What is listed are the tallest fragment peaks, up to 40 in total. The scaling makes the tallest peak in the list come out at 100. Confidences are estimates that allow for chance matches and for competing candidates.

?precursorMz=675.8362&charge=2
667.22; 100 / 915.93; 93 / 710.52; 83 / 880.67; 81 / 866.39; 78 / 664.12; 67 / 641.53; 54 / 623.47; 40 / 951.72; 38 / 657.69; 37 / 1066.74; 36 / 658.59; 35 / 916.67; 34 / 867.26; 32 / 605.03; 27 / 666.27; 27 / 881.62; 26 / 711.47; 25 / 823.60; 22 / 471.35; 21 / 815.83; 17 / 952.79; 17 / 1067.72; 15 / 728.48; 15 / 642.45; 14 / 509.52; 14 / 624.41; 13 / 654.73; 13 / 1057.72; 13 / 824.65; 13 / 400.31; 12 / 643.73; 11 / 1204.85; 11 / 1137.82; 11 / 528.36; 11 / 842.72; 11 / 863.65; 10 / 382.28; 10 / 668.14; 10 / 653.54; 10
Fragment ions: {"509.52": "y4", "623.47": "y5 +N", "710.52": "y6 +S", "823.60": "y7 +L", "880.67": "y8 +G", "951.72": "y9 +A", "1066.74": "y10 +D", "1137.82": "y11 +A", "605.03": "y12++ +A", "400.31": "b5", "471.35": "b6 +A", "528.36": "b7 +G", "641.53": "b8 +L", "728.48": "b9 +S", "1057.72": "b12 +NSQ", "1204.85": "b13 +F", "863.65": "y8-NH3", "382.28": "b5-H2O", "667.22": "p-H2O++", "624.41": "y5 isotope", "642.45": "b8 isotope", "711.47": "y6 isotope", "824.65": "y7 isotope", "881.62": "y8 isotope", "952.79": "y9 isotope", "1067.72": "y10 isotope"}
Match: AAAADAGLSNSQFK
Estimated probability: 99%
Modified residues: none
Mass error: +0.2 ppm
Explained intensity: 61%
Residues whose order the peaks leave open: S11-Q12

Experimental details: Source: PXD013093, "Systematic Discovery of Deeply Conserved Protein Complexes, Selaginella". The sample is from Selaginella moellendorffii. Recorded for this sample: run type: fraction series; material: green tissue; extract: native protein extract, size exclusion chromatography; fraction: SEC fraction 23. The enzyme used for digestion was trypsin. Instrument for these spectra: Orbitrap Fusion Lumos. Fragments were measured at unit resolution, so match them within 0.5 m/z.